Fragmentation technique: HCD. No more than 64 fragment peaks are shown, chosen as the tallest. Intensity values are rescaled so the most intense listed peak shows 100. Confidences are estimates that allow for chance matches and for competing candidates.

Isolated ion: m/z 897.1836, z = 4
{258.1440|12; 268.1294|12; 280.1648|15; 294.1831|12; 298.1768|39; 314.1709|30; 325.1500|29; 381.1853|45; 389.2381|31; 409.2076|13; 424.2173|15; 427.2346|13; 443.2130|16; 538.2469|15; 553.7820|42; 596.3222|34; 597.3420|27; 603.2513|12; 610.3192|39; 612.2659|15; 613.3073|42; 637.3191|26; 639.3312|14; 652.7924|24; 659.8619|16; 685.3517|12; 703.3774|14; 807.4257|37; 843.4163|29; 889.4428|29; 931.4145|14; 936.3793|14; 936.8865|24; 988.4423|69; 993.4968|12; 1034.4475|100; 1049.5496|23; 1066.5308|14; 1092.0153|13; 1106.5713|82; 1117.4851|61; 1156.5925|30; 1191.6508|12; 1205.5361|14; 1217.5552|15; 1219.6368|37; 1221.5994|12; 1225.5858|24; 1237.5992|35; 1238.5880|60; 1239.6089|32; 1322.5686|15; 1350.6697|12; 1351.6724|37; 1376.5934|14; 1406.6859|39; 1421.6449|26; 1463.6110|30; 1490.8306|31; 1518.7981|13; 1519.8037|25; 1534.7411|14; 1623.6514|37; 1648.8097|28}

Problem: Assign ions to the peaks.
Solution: 381.1853: y4, 931.4145: y8, 988.4423: y9 +G, 1117.4851: y10 +E, 1376.5934: y12 +C[+57.0215]V, 1463.6110: y13 +S, 1623.6514: y14 +C[+57.0215], 936.3793: y16 2+ +TF, 1034.4475: y18 2+ +PV, 613.3073: b6, 807.4257: b8 +PP, 1049.5496: b10 +LE, 1106.5713: b11 +G, 553.7820: b11 2+, 1219.6368: b12 +I, 610.3192: b12 2+, 659.8619: b13 2+ +V, 703.3774: b14 2+ +S, 1518.7981: b15 +L, 325.1500: b3-H2O, 1191.6508: a12, 1490.8306: a15, 280.1648: SLP-H2O internal, 298.1768: SLP internal, 936.8865: y16 2+ isotope

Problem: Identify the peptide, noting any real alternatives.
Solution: INDGGRPPLEGIVSLPVTFC[+57.0215]SC[+57.0215]VEGSC[+57.0215]FRPAGH
ID confidence: very high

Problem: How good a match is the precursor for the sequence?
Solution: Expected m/z 897.1813; deviation +2.5 ppm.

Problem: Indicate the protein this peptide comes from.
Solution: Cadherin-17 (CDH17, Q12864), residues 746 to 778.

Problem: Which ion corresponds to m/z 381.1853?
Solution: m/z 381.1853 is identified as y4, representing the last 4 residues (PAGH), charge 1+.

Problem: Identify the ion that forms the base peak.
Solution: Ion: y18 2+. m/z: 1034.4475. Corresponds to the last 18 residues (PVTFCSCVEGSCFRPAGH), charge 2+.